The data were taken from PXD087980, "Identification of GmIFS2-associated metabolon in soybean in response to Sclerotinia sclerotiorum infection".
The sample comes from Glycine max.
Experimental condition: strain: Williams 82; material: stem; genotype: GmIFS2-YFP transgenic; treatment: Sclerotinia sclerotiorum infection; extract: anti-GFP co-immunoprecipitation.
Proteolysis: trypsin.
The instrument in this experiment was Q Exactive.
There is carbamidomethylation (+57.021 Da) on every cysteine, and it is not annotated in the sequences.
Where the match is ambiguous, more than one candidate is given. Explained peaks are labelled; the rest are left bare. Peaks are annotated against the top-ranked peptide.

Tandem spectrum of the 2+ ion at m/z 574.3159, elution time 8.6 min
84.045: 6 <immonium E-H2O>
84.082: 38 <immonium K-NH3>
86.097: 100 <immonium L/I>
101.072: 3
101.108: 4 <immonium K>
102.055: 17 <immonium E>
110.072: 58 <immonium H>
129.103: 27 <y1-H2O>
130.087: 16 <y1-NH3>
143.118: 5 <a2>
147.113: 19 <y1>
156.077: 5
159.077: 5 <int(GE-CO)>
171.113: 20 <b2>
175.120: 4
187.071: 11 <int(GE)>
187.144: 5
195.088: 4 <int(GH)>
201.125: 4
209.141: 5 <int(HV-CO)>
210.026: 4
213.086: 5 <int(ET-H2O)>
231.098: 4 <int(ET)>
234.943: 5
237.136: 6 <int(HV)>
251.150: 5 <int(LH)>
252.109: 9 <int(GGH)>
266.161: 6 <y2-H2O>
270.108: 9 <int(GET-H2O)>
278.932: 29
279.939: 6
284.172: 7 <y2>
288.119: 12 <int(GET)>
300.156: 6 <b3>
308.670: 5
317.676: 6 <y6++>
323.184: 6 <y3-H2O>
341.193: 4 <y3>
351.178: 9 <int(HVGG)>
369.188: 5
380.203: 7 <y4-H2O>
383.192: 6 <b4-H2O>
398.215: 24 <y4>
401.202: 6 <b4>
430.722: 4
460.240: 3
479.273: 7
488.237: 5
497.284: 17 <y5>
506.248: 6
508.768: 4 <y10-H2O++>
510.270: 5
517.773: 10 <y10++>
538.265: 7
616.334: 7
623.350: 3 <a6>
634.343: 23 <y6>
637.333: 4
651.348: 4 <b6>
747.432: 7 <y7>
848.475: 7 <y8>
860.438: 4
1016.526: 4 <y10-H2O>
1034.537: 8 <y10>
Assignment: IGETLHVGGHK
Conf.: near certain
Modified residues: none
Elemental formula: C50H82N16O15
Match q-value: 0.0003
Organism: Glycine max
Observed mass: 1146.617 Da